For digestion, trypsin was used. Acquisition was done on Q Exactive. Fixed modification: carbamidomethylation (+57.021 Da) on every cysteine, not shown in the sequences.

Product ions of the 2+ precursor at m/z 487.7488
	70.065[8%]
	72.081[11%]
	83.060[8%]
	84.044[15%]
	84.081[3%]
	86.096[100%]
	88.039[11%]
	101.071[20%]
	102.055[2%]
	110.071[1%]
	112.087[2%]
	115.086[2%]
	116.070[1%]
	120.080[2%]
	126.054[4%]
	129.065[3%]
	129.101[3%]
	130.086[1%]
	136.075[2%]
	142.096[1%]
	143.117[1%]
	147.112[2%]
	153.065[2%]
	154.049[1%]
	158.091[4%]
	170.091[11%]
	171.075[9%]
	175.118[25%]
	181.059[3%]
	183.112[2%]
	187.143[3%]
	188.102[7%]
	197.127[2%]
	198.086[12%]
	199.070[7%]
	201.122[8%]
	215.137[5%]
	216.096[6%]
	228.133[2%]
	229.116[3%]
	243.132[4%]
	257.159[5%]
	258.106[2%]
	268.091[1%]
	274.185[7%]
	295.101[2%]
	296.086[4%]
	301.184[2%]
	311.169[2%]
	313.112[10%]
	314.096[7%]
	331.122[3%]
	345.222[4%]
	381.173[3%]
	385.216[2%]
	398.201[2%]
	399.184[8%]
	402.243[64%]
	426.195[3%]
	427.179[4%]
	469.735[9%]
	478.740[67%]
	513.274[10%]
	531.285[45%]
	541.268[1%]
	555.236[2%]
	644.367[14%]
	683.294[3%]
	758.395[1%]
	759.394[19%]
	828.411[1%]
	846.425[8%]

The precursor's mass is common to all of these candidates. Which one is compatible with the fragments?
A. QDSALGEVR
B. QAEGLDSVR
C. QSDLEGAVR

Option C. Matched b and y fragment ions: 5 for A, 3 for B and 10 for C.

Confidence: confident, 99%
Fragment annotation: 86.096: L/I immonium; 478.740: p-18^2; 402.243: y4; 531.285: y5; 175.118: y1; 101.071: a1; 759.394: y7; 84.044: E-18 immonium; 644.367: y6; 198.086: b2-18; 88.039: D immonium; 72.081: V immonium; 313.112: b3-18; 513.274: y5-18; 846.425: y8; 201.122: int DL-28; 199.070: b2-17; 274.185: y2; 314.096: b3-17; 188.102: a2; 216.096: b2; 257.159: y2-17; 215.137: int LE-28; 427.179: b4-17; 345.222: y3; 158.091: y1-17; 243.132: int LE; 331.122: b3; 426.195: b4-18; 229.116: int DL; 129.065: int GA; 683.294: b7-18; 102.055: E immonium; 555.236: b5-18; 385.216: y4-17; 258.106: int EGA; 228.133: int GAV; 112.087: R-17 immonium; 828.411: y8-18